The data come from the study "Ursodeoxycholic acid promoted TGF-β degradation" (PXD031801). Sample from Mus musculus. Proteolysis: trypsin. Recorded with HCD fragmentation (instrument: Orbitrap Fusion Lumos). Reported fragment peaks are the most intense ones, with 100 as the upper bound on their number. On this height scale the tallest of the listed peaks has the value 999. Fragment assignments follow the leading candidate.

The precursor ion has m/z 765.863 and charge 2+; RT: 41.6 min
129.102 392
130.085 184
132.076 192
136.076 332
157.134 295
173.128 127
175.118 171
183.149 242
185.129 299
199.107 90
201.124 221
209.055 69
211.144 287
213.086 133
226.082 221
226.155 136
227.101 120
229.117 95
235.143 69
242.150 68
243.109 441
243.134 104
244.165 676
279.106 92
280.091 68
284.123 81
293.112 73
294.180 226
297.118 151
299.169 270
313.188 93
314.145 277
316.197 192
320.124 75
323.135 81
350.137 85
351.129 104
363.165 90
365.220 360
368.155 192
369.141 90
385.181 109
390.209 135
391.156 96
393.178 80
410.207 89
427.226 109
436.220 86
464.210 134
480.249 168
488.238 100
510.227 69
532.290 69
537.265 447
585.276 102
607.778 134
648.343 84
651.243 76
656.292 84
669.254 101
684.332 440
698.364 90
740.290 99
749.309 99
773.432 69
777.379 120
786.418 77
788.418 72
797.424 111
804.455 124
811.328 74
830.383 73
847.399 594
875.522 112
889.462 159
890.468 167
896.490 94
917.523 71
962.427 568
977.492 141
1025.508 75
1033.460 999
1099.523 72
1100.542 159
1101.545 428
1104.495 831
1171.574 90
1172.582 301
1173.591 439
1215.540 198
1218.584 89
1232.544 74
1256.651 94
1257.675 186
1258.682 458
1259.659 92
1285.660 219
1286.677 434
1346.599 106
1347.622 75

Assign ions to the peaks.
{"y_2 +FK": 294.180, "y_3 +A": 365.220, "y_4 +D": 480.249, "y_5 +G": 537.265, "y_8 +DYF": 962.427, "y_9 +A": 1033.460, "y_10 +A": 1104.495, "y_11 +Q": 1232.544, "y_12 +N": 1346.599, "b_2 +LA": 185.129, "b_3 +N": 299.169, "b_4 +Q": 427.226, "b_7 +AAD": 684.332, "b_8 +Y": 847.399, "y_1-H2O": 129.102, "y_1-NH3": 130.085, "y_11-NH3": 1215.540, "y_11-H2O(2+)": 607.778, "b_4-NH3": 410.207, "b_8-NH3": 830.383, "a_2": 157.134, "internal ANQ": 314.145, "internal FGD": 320.124, "internal ADY": 350.137, "internal ANQA": 385.181, "Imm-Y": 136.076}

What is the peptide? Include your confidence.
LANQAADYFGDAFK - 99%

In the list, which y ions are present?
y2, y3, y4, y5, y8, y9, y10, y11 and y12.

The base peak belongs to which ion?
Peak at m/z 1033.460, assigned y_9: the last 9 residues (ADYFGDAFK), charge 1+.

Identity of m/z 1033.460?
Ion y_9 is the peak at m/z 1033.460: the last 9 residues (ADYFGDAFK), charge 1+.

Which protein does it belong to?
Programmed cell death 6-interacting protein (Pdcd6ip, Q9WU78), residues 216 to 229.